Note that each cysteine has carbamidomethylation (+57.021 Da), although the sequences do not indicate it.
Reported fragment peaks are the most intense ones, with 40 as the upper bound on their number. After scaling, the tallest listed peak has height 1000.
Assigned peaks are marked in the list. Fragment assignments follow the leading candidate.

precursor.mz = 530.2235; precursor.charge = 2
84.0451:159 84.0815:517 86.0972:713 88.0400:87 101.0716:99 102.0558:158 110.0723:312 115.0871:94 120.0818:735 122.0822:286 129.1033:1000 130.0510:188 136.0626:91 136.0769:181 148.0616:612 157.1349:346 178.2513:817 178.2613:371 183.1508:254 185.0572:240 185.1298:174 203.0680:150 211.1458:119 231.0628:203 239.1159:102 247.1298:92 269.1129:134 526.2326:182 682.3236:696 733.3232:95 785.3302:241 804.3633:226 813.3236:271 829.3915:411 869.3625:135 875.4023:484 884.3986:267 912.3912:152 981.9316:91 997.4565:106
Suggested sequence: not identified

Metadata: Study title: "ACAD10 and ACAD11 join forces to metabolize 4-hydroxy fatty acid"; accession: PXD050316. Source species: Homo sapiens. Recorded for this sample: material: cell lysate affinity pull-down; extract: anti-HA pull-down. Enzymatic digestion was performed using Glu-C. Instrument used: Orbitrap Fusion Lumos. Fragmentation used: HCD.